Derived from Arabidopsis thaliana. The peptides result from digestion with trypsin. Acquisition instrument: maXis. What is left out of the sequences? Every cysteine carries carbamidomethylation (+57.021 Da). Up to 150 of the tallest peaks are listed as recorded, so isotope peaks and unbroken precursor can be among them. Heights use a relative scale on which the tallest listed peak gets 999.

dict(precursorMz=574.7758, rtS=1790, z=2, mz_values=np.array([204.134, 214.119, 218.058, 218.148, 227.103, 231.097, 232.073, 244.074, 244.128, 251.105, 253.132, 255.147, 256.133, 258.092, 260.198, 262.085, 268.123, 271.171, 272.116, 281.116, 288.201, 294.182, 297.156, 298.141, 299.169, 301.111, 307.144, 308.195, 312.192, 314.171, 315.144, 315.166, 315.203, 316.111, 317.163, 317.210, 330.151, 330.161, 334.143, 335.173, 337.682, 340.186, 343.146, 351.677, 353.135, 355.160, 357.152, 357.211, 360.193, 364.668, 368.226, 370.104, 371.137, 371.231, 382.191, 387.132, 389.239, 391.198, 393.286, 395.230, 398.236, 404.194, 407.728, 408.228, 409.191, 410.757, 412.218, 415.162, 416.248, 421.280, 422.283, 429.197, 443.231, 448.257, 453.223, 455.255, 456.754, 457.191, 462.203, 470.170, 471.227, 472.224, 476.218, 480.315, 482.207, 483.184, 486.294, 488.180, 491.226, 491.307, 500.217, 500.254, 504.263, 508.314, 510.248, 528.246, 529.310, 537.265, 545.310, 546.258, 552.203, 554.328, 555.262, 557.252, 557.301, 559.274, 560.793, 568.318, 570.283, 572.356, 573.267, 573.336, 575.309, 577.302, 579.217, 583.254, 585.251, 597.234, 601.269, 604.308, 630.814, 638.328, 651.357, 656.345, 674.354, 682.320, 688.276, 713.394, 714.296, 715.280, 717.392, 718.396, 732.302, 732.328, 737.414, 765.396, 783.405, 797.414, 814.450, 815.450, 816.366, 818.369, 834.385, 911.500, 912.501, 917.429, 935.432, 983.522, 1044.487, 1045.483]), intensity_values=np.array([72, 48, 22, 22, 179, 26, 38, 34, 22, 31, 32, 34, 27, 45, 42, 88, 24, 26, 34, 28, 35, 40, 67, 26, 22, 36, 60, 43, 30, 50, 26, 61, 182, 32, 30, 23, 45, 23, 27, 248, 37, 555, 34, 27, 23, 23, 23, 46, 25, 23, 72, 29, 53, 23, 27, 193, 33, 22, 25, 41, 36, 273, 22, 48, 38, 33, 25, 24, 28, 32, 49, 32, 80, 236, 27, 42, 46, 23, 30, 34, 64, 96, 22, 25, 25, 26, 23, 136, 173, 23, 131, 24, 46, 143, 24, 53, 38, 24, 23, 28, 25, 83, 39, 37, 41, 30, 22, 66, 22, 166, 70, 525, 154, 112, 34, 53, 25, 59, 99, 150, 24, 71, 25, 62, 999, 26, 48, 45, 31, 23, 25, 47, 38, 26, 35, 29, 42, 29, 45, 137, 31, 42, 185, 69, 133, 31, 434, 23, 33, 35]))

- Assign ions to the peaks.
  204.134  y2
214.119  b2
297.156  b3-H2O
298.141  b3-NH3
315.166  b3
317.163  y3-H2O
335.173  y3
337.682  y6++
340.186  int PEL
387.132  int CPE
448.257  y4
457.191  b4-H2O
471.227  int PELM
488.180  int TCPE
500.217  int CPEL
528.246  int PELMG
577.302  y5
656.345  y6-H2O
674.354  y6
816.366  y7-H2O
834.385  y7
917.429  y8-H2O
935.432  y8

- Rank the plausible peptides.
  NVTCPELMGK (firm, 99%)

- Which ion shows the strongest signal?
  Peak m/z 674.354 -> y6: the last 6 residues (PELMGK), charge 1+.

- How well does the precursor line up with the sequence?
  Since the calculated m/z is 574.7756, the error works out to +0.4 ppm.